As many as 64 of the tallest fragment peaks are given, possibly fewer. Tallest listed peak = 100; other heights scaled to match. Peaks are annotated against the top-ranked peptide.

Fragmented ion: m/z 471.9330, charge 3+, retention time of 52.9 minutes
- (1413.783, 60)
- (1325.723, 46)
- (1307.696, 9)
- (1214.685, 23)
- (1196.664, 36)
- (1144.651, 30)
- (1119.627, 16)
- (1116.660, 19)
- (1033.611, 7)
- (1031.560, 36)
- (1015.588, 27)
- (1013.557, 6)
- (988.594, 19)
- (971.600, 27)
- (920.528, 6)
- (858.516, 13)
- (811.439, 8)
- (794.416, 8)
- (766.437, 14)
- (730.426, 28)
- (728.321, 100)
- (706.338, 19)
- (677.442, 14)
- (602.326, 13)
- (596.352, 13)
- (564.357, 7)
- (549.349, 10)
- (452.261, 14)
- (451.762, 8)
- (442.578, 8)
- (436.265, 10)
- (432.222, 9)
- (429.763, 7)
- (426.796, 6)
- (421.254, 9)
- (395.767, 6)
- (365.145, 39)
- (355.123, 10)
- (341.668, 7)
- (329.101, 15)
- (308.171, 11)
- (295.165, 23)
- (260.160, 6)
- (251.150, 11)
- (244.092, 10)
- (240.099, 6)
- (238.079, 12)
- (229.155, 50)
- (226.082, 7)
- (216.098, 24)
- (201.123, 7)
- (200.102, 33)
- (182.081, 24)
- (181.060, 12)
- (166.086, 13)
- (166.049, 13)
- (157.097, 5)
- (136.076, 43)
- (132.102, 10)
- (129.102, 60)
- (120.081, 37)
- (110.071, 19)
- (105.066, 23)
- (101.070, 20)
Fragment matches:
immonium Q	101.070
immonium H	110.071
immonium Y	136.076
y_1	182.081
b_2	200.102
y_2	295.165
int(GLH)	308.171
y_7-NH3++	421.254
y_7++	429.763
y_3	432.222
int(KGLH)	436.265
y_5	602.326
y_6	730.426
y_7	858.516
y_8	971.600
b_10	1119.627
y_10-H2O	1196.664
y_10	1214.685
y_11-NH3	1325.723
parent	1413.783
Interpretation: AQQDLKKGLHLY, 99%
Mods: none
Chemical formula: C64H104N18O18
Monoisotopic mass: 1412.7776 Da
Mass error: -0.3 ppm
Bonds covered: 8 of 11
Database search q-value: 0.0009
Taxon: Homo sapiens
Observed mass: 1412.777 Da

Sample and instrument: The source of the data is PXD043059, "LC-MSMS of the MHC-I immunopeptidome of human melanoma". Source species: Homo sapiens. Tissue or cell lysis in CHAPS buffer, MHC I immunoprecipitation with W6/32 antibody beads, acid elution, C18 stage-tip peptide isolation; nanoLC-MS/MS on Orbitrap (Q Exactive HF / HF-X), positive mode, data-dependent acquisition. No protease step here; the peptides were measured undigested.